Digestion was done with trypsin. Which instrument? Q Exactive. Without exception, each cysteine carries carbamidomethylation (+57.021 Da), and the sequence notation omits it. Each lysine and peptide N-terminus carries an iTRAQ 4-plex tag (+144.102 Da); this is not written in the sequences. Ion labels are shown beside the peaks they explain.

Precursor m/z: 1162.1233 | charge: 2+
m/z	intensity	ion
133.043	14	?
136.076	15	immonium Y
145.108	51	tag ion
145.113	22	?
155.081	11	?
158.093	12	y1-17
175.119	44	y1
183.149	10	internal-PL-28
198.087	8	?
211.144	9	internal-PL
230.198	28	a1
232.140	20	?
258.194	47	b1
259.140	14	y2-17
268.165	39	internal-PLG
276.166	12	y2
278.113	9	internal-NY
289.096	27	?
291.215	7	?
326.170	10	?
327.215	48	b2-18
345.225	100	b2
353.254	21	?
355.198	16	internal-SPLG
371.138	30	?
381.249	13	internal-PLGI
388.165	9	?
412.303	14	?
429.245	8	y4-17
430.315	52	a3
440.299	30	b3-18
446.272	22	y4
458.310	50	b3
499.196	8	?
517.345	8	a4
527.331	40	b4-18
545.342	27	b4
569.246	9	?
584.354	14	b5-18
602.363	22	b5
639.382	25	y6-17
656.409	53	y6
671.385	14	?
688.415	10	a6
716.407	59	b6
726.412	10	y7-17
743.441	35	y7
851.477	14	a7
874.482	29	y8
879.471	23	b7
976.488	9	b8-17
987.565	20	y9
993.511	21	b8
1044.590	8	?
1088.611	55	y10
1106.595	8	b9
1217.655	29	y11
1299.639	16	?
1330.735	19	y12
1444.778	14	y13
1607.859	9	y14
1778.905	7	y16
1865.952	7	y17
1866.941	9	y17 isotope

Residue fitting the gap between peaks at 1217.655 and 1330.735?
Observed difference: 113.080. Matching residue: leucine or isoleucine (L/I). Residue mass: 113.084.

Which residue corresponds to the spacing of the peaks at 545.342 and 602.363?
A residue mass of 57.021, that of glycine (G), matches the observed gap of 57.021.

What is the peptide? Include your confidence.
  LSISGNYNLETLMSPLGITR [firm]

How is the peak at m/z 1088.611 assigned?
m/z 1088.611 is assigned as y10, that is, the last 10 residues (TLMSPLGITR), charge 1+.

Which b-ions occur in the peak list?
b1, b2, b3, b4, b5, b6, b7, b8 and b9.

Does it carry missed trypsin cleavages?
It has none.

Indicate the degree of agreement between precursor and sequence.
The m/z should be 1162.1260 in theory, so the error is -2.4 ppm.